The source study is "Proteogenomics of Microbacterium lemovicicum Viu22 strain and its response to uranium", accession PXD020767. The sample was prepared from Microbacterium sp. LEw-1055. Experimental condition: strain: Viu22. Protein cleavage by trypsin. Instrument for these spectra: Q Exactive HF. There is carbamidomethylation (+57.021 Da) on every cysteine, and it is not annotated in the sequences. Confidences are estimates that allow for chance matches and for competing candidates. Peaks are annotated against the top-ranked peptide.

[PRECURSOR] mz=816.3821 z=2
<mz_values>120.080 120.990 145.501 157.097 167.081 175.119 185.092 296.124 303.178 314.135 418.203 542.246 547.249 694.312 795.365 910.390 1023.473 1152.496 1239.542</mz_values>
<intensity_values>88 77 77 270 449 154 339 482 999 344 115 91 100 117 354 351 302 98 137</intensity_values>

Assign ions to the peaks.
[(175.12, "y1 +R"), (303.18, "y2 +Q"), (418.20, "y3 +D"), (547.25, "y4 +E"), (694.31, "y5 +F"), (795.37, "y6 +T"), (910.39, "y7 +D"), (1023.47, "y8 +L"), (1152.50, "y9 +E"), (1239.54, "y10 +S"), (157.10, "internal PS-CO"), (167.08, "internal PS-H2O"), (185.09, "internal PS"), (296.12, "internal PSE-H2O"), (314.14, "internal PSE"), (542.25, "internal PSELD"), (120.08, "imm. F")]

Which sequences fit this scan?
(-17.03)-QLAPSELDTFEDQR (confident)